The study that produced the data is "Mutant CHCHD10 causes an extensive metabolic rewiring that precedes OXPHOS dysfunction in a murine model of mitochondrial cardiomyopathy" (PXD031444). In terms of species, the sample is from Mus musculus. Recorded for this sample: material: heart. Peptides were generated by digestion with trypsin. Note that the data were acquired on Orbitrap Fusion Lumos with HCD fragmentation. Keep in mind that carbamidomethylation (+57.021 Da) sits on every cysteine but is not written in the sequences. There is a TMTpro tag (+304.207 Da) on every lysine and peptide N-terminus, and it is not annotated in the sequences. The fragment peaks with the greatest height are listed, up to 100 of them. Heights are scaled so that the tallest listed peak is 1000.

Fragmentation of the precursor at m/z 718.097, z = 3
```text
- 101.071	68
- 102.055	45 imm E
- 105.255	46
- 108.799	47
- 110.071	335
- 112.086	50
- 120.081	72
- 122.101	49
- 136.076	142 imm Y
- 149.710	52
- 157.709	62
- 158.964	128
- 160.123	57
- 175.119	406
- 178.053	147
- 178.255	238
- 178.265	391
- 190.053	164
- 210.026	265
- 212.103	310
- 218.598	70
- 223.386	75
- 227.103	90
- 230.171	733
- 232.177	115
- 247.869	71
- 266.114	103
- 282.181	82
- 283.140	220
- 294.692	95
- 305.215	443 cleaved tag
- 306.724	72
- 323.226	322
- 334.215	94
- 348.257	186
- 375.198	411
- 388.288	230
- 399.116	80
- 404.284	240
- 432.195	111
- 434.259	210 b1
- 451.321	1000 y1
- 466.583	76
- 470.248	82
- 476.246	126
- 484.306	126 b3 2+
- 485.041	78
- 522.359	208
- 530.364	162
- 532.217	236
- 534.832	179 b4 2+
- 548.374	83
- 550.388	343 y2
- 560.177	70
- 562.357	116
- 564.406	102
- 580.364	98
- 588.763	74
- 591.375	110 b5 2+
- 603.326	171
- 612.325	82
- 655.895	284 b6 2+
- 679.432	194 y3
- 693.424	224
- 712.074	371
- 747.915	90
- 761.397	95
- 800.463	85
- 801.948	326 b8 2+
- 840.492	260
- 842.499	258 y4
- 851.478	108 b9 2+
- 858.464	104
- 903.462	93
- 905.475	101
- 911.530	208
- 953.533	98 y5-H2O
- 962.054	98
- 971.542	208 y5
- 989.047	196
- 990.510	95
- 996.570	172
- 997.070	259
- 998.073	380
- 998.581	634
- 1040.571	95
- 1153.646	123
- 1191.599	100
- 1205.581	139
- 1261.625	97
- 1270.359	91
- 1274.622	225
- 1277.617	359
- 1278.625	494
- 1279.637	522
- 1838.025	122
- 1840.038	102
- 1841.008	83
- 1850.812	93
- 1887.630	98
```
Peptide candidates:
1. EKTTIEYEVK	99%
PTMs: only the fixed ones
Explained intensity: 22%
Backbone bonds with an ion: 8 of 9
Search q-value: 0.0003